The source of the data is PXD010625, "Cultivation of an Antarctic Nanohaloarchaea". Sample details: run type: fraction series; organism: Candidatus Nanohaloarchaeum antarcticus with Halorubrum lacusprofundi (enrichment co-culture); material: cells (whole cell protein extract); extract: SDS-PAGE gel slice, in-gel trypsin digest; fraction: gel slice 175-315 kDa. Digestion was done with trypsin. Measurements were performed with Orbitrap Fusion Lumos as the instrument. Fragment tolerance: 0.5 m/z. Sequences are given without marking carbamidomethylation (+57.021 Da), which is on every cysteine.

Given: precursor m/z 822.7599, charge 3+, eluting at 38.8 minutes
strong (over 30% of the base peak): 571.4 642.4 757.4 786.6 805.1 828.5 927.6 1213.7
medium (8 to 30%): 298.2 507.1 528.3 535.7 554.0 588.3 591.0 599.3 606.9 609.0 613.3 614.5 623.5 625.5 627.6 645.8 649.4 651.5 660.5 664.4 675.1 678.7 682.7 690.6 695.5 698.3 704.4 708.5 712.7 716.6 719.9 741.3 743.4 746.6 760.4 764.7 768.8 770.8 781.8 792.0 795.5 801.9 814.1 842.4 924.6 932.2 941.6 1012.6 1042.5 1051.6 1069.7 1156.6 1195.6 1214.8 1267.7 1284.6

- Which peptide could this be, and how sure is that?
  LLAVMANEVAGLAGNDVADAPAIDR (confidence 0.99)

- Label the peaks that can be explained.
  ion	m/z
b3	298.2
b5	528.3
y5	571.4
b6	599.3
b13(2+)	627.6
y6	642.4
b7-18	695.5
y7	757.4
y8	828.5
b8	842.4
y9	927.6
b9	941.6
b10	1012.6
y10	1042.5
b11	1069.7
y11	1156.6
y12	1213.7
y12 13C	1214.8
y13	1284.6

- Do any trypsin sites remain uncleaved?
  No.